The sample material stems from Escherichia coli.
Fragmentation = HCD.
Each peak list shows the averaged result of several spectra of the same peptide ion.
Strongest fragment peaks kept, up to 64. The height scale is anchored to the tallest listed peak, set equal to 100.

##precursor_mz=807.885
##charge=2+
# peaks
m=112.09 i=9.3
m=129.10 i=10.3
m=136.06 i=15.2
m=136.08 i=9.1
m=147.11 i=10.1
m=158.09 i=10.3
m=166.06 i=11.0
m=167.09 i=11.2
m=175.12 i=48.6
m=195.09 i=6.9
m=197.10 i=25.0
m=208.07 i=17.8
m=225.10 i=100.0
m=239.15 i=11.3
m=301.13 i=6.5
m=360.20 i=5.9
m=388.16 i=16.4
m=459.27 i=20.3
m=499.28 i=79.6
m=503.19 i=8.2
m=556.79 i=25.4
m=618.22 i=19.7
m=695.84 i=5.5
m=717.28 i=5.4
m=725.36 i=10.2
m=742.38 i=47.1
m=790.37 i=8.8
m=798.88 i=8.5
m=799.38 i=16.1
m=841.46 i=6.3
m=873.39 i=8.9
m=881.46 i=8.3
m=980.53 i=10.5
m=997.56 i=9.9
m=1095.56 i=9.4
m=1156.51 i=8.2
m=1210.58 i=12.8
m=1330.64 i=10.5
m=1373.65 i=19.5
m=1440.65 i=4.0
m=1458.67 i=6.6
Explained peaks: y1 +R at 175.12 | y3 +GQ at 360.20 | y4 +V at 459.27 | y7 +PGE at 742.38 | y9 +VR at 997.56 | y9 2+ at 499.28 | y10 2+ +D at 556.79 | y12 2+ +YD at 695.84 | b2 +SH at 225.10 | b3 +Y at 388.16 | b4 +D at 503.19 | b5 +D at 618.22 | b6 +V at 717.28 | b7 +R at 873.39 | b10 +PGE at 1156.51 | b13 +VGQ at 1440.65 | y1-NH3 at 158.09 | y7-NH3 at 725.36 | y8-NH3 at 881.46 | y9-NH3 at 980.53 | y10-NH3 at 1095.56 | y11-NH3 at 1210.58 | y12-NH3 at 1373.65 | a2 at 197.10 | prec-H2O 2+ at 798.88 | prec-NH3 2+ at 799.38 | internal-HY at 301.13 | imm(R-NH3) at 112.09 | imm(Y) at 136.08
Rank 1: SHYDDVRPGEVGQR
Probability correct: 0.99
Competing matches: none
Modified residues: none
Molecular formula: C67H103N23O24
Calculated mass: 1613.7546 Da
Taxon: Escherichia coli
Residues whose order the peaks leave open: S1-H2, P8-E10, G12-Q13